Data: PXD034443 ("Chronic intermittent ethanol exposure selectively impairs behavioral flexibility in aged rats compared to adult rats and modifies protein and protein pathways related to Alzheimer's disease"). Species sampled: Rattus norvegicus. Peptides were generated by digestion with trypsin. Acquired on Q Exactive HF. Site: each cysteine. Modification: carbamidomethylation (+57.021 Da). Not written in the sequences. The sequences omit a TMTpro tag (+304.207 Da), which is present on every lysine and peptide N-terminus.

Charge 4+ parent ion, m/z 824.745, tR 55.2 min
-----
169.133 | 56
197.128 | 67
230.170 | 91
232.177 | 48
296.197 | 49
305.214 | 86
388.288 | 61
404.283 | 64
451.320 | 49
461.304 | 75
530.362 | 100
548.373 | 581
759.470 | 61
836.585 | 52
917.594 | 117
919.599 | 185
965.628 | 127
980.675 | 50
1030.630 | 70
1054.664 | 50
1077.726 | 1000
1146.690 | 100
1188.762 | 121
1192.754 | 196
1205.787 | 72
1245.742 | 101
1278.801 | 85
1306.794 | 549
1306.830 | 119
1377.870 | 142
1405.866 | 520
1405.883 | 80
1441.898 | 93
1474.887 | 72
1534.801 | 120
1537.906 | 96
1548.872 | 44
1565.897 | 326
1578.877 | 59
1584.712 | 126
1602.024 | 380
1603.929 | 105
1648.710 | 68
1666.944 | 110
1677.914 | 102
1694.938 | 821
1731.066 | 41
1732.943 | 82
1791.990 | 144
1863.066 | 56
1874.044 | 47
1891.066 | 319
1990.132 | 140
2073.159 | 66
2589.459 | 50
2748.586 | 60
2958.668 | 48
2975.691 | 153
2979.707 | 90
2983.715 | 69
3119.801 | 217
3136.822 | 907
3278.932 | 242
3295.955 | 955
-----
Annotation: y1 +K = 451.320; y2 +P = 548.373; y3 +K = 980.675; y4 +P = 1077.726; y5 +Q = 1205.787; y6 +T = 1306.830; y9 +PVV = 1602.024; y10 +E = 1731.066; b1 +V = 404.283; b2 +K = 836.585; b3 +E = 965.628; b5 +LN = 1192.754; b6 +N = 1306.794; b7 +V = 1405.866; b8 +C = 1565.897; b9 +E = 1694.938; b10 +P = 1791.990; b11 +V = 1891.066; b12 +V = 1990.132; b16 = 2748.586; y2-H2O = 530.362; y5-NH3 = 1188.762; b8-NH3 = 1548.872; b9-NH3 = 1677.914; b11-NH3 = 1874.044; b13-H2O = 2073.159; a6 = 1278.801; a7 = 1377.870; a8 = 1537.906; a9 = 1666.944; a11 = 1863.066; prec = 3295.955; internal PV-CO = 169.133; internal PV = 197.128; internal PVV = 296.197; internal TQPK = 759.470; intact tag = 305.214
Sequences that fit:
1. VKELNNVCEPVVTQPKPK (confidence 0.99)
Chemical formula: C123[13C]28H255N29[15N]8O40S; Intensity explained: 69%; Bond coverage: 16 of 17; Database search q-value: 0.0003; Protein: Heat shock protein 105 kDa (Hsph1, Q66HA8); Protein positions: 790-807; Organism: Rattus norvegicus; Measured neutral mass: 3294.951 Da; Order taken from the database: L4-N5